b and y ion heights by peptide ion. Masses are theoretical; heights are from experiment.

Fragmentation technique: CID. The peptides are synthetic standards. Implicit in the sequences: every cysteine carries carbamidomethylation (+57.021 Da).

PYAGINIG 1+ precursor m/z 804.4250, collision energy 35
261.123 -- 0.01 (b2) | 332.160 -- 0.04 (b3) |
389.182 -- 0.09 (b4) | 473.272 -- 0.01 (y5) |
502.266 -- 0.27 (b5) | 544.309 -- 0.06 (y6) |
616.309 -- 0.23 (b6) | 707.372 -- 0.01 (y7) |
729.393 -- 1.00 (b7)

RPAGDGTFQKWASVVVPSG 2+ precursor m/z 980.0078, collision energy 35
359.193 -- 0.02 (y4) | 497.247 -- 0.08 (b5) |
554.268 -- 0.02 (b6) | 622.812 -- 0.04 (b11^2) |
644.361 -- 0.01 (y7) | 655.316 -- 0.04 (b7) |
658.331 -- 0.10 (b12^2) | 701.847 -- 0.02 (b13^2) |
703.377 -- 0.01 (y13^2) | 715.398 -- 0.02 (y8) |
731.888 -- 0.01 (y14^2) | 751.381 -- 0.12 (b14^2) |
789.402 -- 0.02 (y15^2) | 800.915 -- 0.27 (b15^2) |
802.384 -- 0.08 (b8) | 817.912 -- 0.02 (y16^2) |
850.449 -- 1.00 (b16^2) | 898.976 -- 0.05 (b17^2) |
901.478 -- 0.04 (y9) | 901.957 -- 0.01 (y18^2) |
930.443 -- 0.13 (b9) | 942.492 -- 0.10 (b18^2) |
1058.538 -- 0.05 (b10) | 1157.631 -- 0.02 (y11) |
1244.617 -- 0.08 (b11) | 1315.654 -- 0.08 (b12) |
1402.686 -- 0.02 (b13) | 1462.769 -- 0.05 (y14) |
1501.755 -- 0.04 (b14) | 1600.823 -- 0.04 (b15) |
1699.891 -- 0.06 (b16) | 1705.854 -- 0.02 (y17)

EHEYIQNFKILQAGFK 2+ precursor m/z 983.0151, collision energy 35
294.181 -- 0.05 (y2) | 351.203 -- 0.18 (y3) |
422.240 -- 0.41 (y4) | 550.298 -- 0.27 (y5) |
651.828 -- 0.09 (b10^2) | 663.382 -- 1.00 (y6) |
672.299 -- 0.59 (b5) | 708.370 -- 0.14 (b11^2) |
772.399 -- 0.14 (b12^2) | 776.466 -- 0.68 (y7) |
785.443 -- 0.14 (y13^2) | 800.357 -- 0.55 (b6) |
807.917 -- 0.14 (b13^2) | 836.428 -- 0.36 (b14^2) |
849.964 -- 0.09 (y14^2) | 904.561 -- 0.50 (y8) |
909.962 -- 0.73 (b15^2) | 914.400 -- 0.50 (b7) |
918.494 -- 0.36 (y15^2) | 1051.630 -- 0.36 (y9) |
1061.469 -- 0.77 (b8) | 1165.673 -- 0.82 (y10) |
1189.564 -- 0.36 (b9) | 1293.731 -- 0.64 (y11) |
1302.648 -- 0.45 (b10) | 1415.732 -- 0.41 (b11) |
1543.790 -- 0.27 (b12) | 1569.879 -- 0.18 (y13) |
1614.828 -- 0.23 (b13) | 1671.849 -- 0.05 (b14)

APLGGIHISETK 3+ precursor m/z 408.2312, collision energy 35
169.097 -- 0.11 (b2) | 248.160 -- 0.08 (y2) |
282.181 -- 0.03 (b3) | 323.687 -- 0.06 (b7^2) |
380.229 -- 0.06 (b8^2) | 396.224 -- 0.03 (b5) |
442.745 -- 0.03 (y8^2) | 464.235 -- 0.06 (y4) |
471.256 -- 0.47 (y9^2) | 488.267 -- 0.08 (b10^2) |
527.798 -- 1.00 (y10^2) | 538.790 -- 0.03 (b11^2) |
576.325 -- 0.36 (y11^2) | 577.319 -- 0.11 (y5) |
646.367 -- 0.03 (b7)

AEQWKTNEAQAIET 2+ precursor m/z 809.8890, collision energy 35
249.108 -- 0.03 (y2) | 329.146 -- 0.03 (b3) |
362.192 -- 0.04 (y3) | 433.229 -- 0.07 (y4) |
515.225 -- 0.12 (b4) | 529.749 -- 0.02 (b9^2) |
561.288 -- 0.08 (y5) | 593.778 -- 0.07 (b10^2) |
629.297 -- 0.72 (b11^2) | 632.325 -- 0.10 (y6) |
643.320 -- 0.12 (b5) | 645.820 -- 0.02 (y11^2) |
685.839 -- 0.89 (b12^2) | 709.849 -- 0.13 (y12^2) |
744.367 -- 0.08 (b6) | 750.360 -- 1.00 (b13^2) |
761.368 -- 0.05 (y7) | 774.370 -- 0.08 (y13^2) |
858.410 -- 0.07 (b7) | 875.411 -- 0.03 (y8) |
976.458 -- 0.08 (y9) | 987.453 -- 0.20 (b8) |
1058.490 -- 0.17 (b9) | 1104.553 -- 0.07 (y10) |
1186.549 -- 0.32 (b10) | 1257.586 -- 0.20 (b11) |
1290.632 -- 0.05 (y11) | 1370.670 -- 0.39 (b12)

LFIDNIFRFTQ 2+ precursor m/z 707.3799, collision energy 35
248.124 -- 0.09 (y2) | 374.244 -- 0.04 (b3) |
395.193 -- 0.14 (y3) | 463.248 -- 0.02 (y7^2) |
489.271 -- 0.06 (b4) | 510.287 -- 0.03 (b8^2) |
520.762 -- 0.01 (y8^2) | 551.294 -- 0.40 (y4) |
577.304 -- 0.06 (y9^2) | 583.821 -- 0.12 (b9^2) |
603.314 -- 0.09 (b5) | 634.345 -- 0.27 (b10^2) |
650.838 -- 0.11 (y10^2) | 698.362 -- 1.00 (y5) |
716.398 -- 0.07 (b6) | 811.446 -- 0.09 (y6) |
863.466 -- 0.10 (b7) | 925.489 -- 0.13 (y7) |
1019.567 -- 0.48 (b8) | 1040.516 -- 0.12 (y8) |
1166.636 -- 0.34 (b9) | 1267.683 -- 0.62 (b10)

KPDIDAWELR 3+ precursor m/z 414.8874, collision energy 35
171.095 -- 0.02 (b3^2) | 175.119 -- 0.09 (y1) |
209.126 -- 0.02 (y3^2) | 226.155 -- 0.02 (b2) |
227.637 -- 0.02 (b4^2) | 285.150 -- 0.02 (b5^2) |
288.203 -- 0.30 (y2) | 302.166 -- 0.22 (y4^2) |
320.669 -- 0.07 (b6^2) | 337.685 -- 0.08 (y5^2) |
341.182 -- 0.01 (b3) | 395.198 -- 0.09 (y6^2) |
417.246 -- 0.03 (y3) | 454.266 -- 0.04 (b4) |
478.230 -- 0.17 (b8^2) | 509.254 -- 0.02 (y8^2) |
534.772 -- 0.03 (b9^2) | 557.780 -- 1.00 (y9^2) |
569.293 -- 0.08 (b5) | 603.325 -- 0.16 (y4) |
640.330 -- 0.25 (b6) | 674.362 -- 0.02 (y5) |
826.409 -- 0.02 (b7)

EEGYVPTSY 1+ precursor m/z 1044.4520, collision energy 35
370.161 -- 0.01 (y3) | 467.214 -- 1.00 (y4) |
479.177 -- 0.01 (b4) | 566.282 -- 0.09 (y5) |
578.246 -- 0.11 (b5) | 776.346 -- 0.04 (b7) |
786.367 -- 0.02 (y7) | 863.378 -- 0.16 (b8)

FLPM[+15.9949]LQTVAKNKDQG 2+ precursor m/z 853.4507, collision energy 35
358.213 -- 0.03 (b3) | 447.220 -- 0.03 (y4) |
505.248 -- 0.02 (b4) | 561.263 -- 0.07 (y5) |
618.332 -- 0.02 (b5) | 674.848 -- 0.02 (y12^2) |
689.358 -- 0.07 (y6) | 694.392 -- 0.02 (b12^2) |
723.375 -- 1.00 (y13^2) | 746.391 -- 0.02 (b6) |
751.905 -- 0.16 (b13^2) | 760.395 -- 0.14 (y7) |
779.917 -- 0.03 (y14^2) | 815.935 -- 0.11 (b14^2) |
859.463 -- 0.02 (y8) | 946.507 -- 0.04 (b8) |
960.511 -- 0.07 (y9) | 1017.544 -- 0.03 (b9) |
1088.569 -- 0.03 (y10) | 1145.639 -- 0.02 (b10) |
1201.654 -- 0.03 (y11) | 1259.682 -- 0.02 (b11) |
1387.777 -- 0.01 (b12) | 1445.742 -- 0.04 (y13) |
1502.804 -- 0.03 (b13)

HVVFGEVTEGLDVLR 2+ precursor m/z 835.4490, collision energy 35
237.135 -- 0.06 (b2) | 288.203 -- 0.02 (y2) |
336.203 -- 0.09 (b3) | 384.706 -- 0.01 (b7^2) |
387.271 -- 0.08 (y3) | 451.751 -- 0.05 (y8^2) |
483.271 -- 0.08 (b4) | 502.298 -- 0.08 (y4) |
540.293 -- 0.04 (b5) | 615.382 -- 0.03 (y5) |
669.336 -- 0.26 (b6) | 672.404 -- 0.26 (y6) |
691.851 -- 0.01 (b13^2) | 766.920 -- 0.01 (y14^2) |
768.404 -- 0.18 (b7) | 801.446 -- 0.11 (y7) |
869.452 -- 0.05 (b8) | 902.494 -- 0.29 (y8) |
998.494 -- 0.12 (b9) | 1001.563 -- 0.21 (y9) |
1055.516 -- 0.03 (b10) | 1130.605 -- 0.11 (y10) |
1168.600 -- 0.07 (b11) | 1187.627 -- 0.38 (y11) |
1283.627 -- 0.08 (b12) | 1334.695 -- 0.56 (y12) |
1382.695 -- 0.04 (b13) | 1433.763 -- 1.00 (y13) |
1495.779 -- 0.05 (b14) | 1532.832 -- 0.05 (y14)

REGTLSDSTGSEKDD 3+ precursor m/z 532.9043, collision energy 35
249.072 -- 0.12 (y2) | 376.159 -- 0.08 (y7^2) |
377.167 -- 0.08 (y3) | 419.675 -- 0.08 (y8^2) |
423.701 -- 0.12 (b8^2) | 474.225 -- 0.38 (b9^2) |
477.188 -- 0.08 (y9^2) | 502.736 -- 0.17 (b10^2) |
506.209 -- 0.21 (y4) | 520.704 -- 0.08 (y10^2) |
546.252 -- 0.08 (b11^2) | 557.304 -- 0.08 (b5) |
593.241 -- 0.21 (y5) | 610.773 -- 0.12 (b12^2) |
644.336 -- 0.04 (b6) | 650.263 -- 0.58 (y6) |
674.821 -- 0.71 (b13^2) | 732.334 -- 1.00 (b14^2) |
751.310 -- 0.08 (y7) | 759.363 -- 0.08 (b7)

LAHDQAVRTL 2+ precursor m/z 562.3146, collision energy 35
185.128 -- 0.01 (b2) | 322.187 -- 0.06 (b3) |
368.193 -- 0.01 (b7^2) | 389.251 -- 0.11 (y3) |
437.214 -- 0.07 (b4) | 446.243 -- 0.18 (b8^2) |
470.254 -- 1.00 (y8^2) | 488.319 -- 0.16 (y4) |
496.767 -- 0.55 (b9^2) | 505.773 -- 0.14 (y9^2) |
636.310 -- 0.06 (b6) | 687.415 -- 0.11 (y6) |
735.378 -- 0.05 (b7) | 802.442 -- 0.21 (y7) |
939.501 -- 0.03 (y8) | 992.527 -- 0.02 (b9) |
1010.538 -- 0.02 (y9)

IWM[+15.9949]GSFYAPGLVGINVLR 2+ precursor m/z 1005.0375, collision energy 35
501.314 -- 0.06 (y4) | 591.260 -- 0.02 (b5) |
671.420 -- 0.23 (y6) | 738.328 -- 0.05 (b6) |
770.488 -- 0.11 (y7) | 855.456 -- 0.08 (y16^2) |
883.572 -- 0.09 (y8) | 901.391 -- 0.11 (b7) |
940.594 -- 0.03 (y9) | 948.495 -- 0.03 (y17^2) |
972.428 -- 0.35 (b8) | 1037.647 -- 1.00 (y10) |
1108.684 -- 0.36 (y11) | 1239.587 -- 0.05 (b11) |
1271.747 -- 0.23 (y12) | 1338.655 -- 0.11 (b12) |
1418.815 -- 0.07 (y13) | 1505.848 -- 0.02 (y14) |
1508.761 -- 0.04 (b14) | 1562.869 -- 0.06 (y15) |
1834.956 -- 0.02 (b17)

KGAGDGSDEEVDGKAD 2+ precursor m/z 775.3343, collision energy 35
333.177 -- 0.03 (y3) | 390.198 -- 0.33 (y4) |
429.209 -- 0.35 (b5) | 473.691 -- 0.01 (b10^2) |
505.225 -- 0.10 (y5) | 573.263 -- 0.01 (b7) |
604.294 -- 0.10 (y6) | 609.249 -- 0.02 (b13^2) |
673.297 -- 0.23 (b14^2) | 682.776 -- 0.07 (y14^2) |
688.290 -- 0.32 (b8) | 708.815 -- 1.00 (b15^2) |
711.287 -- 0.18 (y15^2) | 733.336 -- 0.18 (y7) |
817.332 -- 0.16 (b9) | 862.379 -- 0.21 (y8) |
946.375 -- 0.30 (b10) | 1045.443 -- 0.70 (b11) |
1064.438 -- 0.01 (y10) | 1121.459 -- 0.27 (y11) |
1160.470 -- 0.91 (b12) | 1217.492 -- 0.31 (b13) |
1236.486 -- 0.02 (y12) | 1293.508 -- 0.05 (y13) |
1345.587 -- 0.05 (b14) | 1364.545 -- 0.05 (y14) |
1421.566 -- 0.13 (y15)